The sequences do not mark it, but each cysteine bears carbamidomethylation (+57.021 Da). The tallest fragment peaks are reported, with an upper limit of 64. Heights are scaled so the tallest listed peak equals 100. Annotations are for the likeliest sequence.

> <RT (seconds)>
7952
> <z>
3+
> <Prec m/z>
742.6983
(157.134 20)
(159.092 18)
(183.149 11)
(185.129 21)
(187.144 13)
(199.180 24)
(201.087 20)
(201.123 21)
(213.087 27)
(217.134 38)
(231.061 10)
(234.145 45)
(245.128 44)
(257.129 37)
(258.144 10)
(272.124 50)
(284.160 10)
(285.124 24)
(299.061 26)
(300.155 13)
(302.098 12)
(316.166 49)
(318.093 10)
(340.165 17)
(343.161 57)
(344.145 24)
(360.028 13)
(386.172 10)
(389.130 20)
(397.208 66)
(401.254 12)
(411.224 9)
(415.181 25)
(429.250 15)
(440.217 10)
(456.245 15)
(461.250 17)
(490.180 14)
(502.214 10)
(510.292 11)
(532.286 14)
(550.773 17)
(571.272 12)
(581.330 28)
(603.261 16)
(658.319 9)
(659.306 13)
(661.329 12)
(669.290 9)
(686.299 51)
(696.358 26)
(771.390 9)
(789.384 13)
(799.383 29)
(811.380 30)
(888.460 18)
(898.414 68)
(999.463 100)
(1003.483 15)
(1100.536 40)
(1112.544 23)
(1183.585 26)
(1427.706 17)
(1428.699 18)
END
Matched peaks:
y2 +SK: 234.145
y3 +Y: 397.208
y4 +I: 510.292
y5 +A: 581.330
y6 +D: 696.358
y7 +D: 811.380
y8 +S: 898.414
y9 +T: 999.463
y10 +I: 1112.544
y11 +A: 1183.585
y13 +PF: 1427.706
b3 +AAE: 272.124
b4 +A: 343.161
b5 +I: 456.245
b6 +D: 571.272
b7 +D: 686.299
b8 +I: 799.383
y6-NH3++: 340.165
a8: 771.390
internal AI-CO: 157.134
internal AI: 185.129
internal AE: 201.087
internal PF-CO: 217.134
internal DD: 231.061
internal PF: 245.128
internal AID: 300.155
internal DDA: 302.098
internal PFA: 316.166
internal SDD: 318.093
internal IDD: 344.145
internal SDDA: 389.130
internal AIDD: 415.181
internal IPFA: 429.250
y13 13C: 1428.699
Proposed peptides: {"AAEAIDDIPFAITSDDAIYSK": "almost certain"}
Mods: none | Elemental formula: C99H152N22O36 | Calculated monoisotopic mass: 2225.0740 Da | Precursor mass error: -0.4 ppm | Intensity explained: 68% | Measured neutral mass: 2225.073 Da

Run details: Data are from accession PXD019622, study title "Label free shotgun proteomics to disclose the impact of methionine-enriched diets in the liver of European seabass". The sample derives from Dicentrarchus labrax. Conditions of this sample: material: liver; time: 85 days of feeding. Enzyme used for proteolysis: trypsin. Mass spectrometer: Q Exactive.